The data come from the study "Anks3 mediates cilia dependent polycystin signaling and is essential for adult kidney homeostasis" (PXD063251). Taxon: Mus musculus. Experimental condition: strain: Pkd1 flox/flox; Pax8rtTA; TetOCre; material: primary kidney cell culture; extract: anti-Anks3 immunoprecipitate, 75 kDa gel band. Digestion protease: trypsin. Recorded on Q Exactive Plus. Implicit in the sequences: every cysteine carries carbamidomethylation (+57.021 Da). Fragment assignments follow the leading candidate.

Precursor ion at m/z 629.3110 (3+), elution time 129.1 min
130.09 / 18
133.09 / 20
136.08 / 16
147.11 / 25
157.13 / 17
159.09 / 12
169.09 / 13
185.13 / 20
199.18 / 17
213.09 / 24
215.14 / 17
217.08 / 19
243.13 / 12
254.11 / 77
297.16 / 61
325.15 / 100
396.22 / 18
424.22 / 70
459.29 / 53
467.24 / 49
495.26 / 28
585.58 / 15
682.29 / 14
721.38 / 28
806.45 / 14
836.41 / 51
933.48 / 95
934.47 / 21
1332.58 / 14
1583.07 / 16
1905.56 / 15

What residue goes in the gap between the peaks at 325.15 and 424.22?
The peaks are 99.07 apart, matching valine (V) with residue mass 99.07.

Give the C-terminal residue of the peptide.
Lysine, i.e. K.

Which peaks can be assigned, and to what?
y(1)-NH3 at 130.09 | y(1) at 147.11 | int AL-CO at 157.13 | int AL at 185.13 | int PD at 213.09 | int LT at 215.14 | int TD at 217.08 | b(3) at 254.11 | a(4) at 297.16 | b(4) at 325.15 | a(5) at 396.22 | b(5) at 424.22 | y(5) at 459.29 | y(9)(2+) at 467.24 | b(6) at 495.26 | y(7) at 721.38 | y(8) at 836.41 | y(9) at 933.48

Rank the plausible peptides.
(-17.03)-QAAAVALTDEPDFDGAALK
How sure: 99%

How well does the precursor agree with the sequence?
From the calculated m/z, 629.3108, an error of +0.3 ppm follows.